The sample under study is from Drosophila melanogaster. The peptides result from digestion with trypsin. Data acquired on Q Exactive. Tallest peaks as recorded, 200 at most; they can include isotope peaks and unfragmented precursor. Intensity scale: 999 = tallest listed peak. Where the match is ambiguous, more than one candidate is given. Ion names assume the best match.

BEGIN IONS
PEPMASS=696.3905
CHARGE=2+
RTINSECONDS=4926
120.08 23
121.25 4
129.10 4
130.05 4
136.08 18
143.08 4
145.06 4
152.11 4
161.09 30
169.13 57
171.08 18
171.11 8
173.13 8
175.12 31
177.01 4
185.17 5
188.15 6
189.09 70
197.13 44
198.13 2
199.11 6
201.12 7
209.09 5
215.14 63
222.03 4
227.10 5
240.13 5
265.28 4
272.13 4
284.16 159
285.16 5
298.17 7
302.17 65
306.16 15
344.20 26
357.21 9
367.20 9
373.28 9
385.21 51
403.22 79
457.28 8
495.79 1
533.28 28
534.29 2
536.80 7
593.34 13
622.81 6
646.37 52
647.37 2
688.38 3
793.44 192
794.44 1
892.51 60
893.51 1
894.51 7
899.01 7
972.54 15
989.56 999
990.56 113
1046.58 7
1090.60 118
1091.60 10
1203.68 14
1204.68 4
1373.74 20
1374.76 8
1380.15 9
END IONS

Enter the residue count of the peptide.
Peptide length = 12 residues.

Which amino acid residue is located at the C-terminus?
That is arginine (R).

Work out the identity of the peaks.
y1 +R at 175.12; y2 +M at 306.16; y4 +NI at 533.28; y5 +I at 646.37; y6 +F at 793.44; y7 +V at 892.51; y8 +P at 989.56; y9 +T at 1090.60; y10 +L at 1203.68; b2 +TS at 189.09; b3 +L at 302.17; b4 +T at 403.22; y8-17 at 972.54; y9-18^2+ at 536.80; y10-18^2+ at 593.34; b2-18 at 171.08; b3-18 at 284.16; b4-18 at 385.21; a2 at 161.09; int(PV-28) at 169.13; int(TP-28) at 171.11; int(SL-28) at 173.13; int(PV) at 197.13; int(TP) at 199.11; int(SL) at 201.12; int(LT) at 215.14; int(TPV) at 298.17; int(PVF) at 344.20; int(PVFI) at 457.28; F immonium at 120.08; int(PV) iso1 at 198.13; b3-18 iso1 at 285.16; y4 iso1 at 534.29; y5 iso1 at 647.37; y6 iso1 at 794.44; y7 iso1 at 893.51; y8 iso1 at 990.56; y9 iso1 at 1091.60; y10 iso1 at 1204.68

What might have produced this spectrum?
1. TSLTPVFINIMR - confident

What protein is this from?
Male fertility factor kl3 (kl-3, A8Y5B7), residues 762 to 773.

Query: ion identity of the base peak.
Assignment for m/z 989.56: y8, i.e. the last 8 residues (PVFINIMR), charge 1+.

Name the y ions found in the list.
y1, y2, y4, y5, y6, y7, y8, y9 and y10.